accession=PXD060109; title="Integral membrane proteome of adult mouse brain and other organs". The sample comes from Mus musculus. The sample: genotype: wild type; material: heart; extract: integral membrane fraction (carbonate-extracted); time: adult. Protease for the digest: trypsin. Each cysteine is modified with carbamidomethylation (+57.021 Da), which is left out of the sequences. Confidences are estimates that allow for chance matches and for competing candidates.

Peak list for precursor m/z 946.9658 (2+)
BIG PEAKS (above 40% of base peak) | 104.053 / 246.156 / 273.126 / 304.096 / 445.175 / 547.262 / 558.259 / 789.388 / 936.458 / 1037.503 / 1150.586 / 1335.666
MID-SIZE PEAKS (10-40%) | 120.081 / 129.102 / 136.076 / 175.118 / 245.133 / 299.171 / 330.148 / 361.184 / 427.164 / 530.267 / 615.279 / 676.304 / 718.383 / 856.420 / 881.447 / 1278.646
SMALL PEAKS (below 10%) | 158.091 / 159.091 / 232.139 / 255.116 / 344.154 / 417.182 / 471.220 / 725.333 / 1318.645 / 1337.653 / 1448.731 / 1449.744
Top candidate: [Formyl]-LMGDLGQLTFLEWDAR
Probability correct: 85%
Formula: C85H129N21O26S
Theoretical neutral mass: 1891.9138 Da
Error: +1.7 ppm
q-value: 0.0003
Taxon: Mus musculus
Residues whose order the peaks leave open: L1-M2
Fragment assignments: imm. M = 104.05; imm. F = 120.08; y1-NH3 = 158.09; imm. W = 159.09; y1 = 175.12; a2 = 245.13; y2 = 246.16; b2-H2O = 255.12; b2 = 273.13; internal-LGQ = 299.17; internal-MGD = 304.10; b3 = 330.15; y3-NH3 = 344.15; y3 = 361.18; a4 = 417.18; b4-H2O = 427.16; b4 = 445.18; a5 = 530.27; y4 = 547.26; b5 = 558.26; b6 = 615.28; y5 = 676.30; b7-H2O = 725.33; y6 = 789.39; b8 = 856.42; y7 = 936.46; y8 = 1037.50; y9 = 1150.59; y10 = 1278.65; y11-NH3 = 1318.65; y11 = 1335.67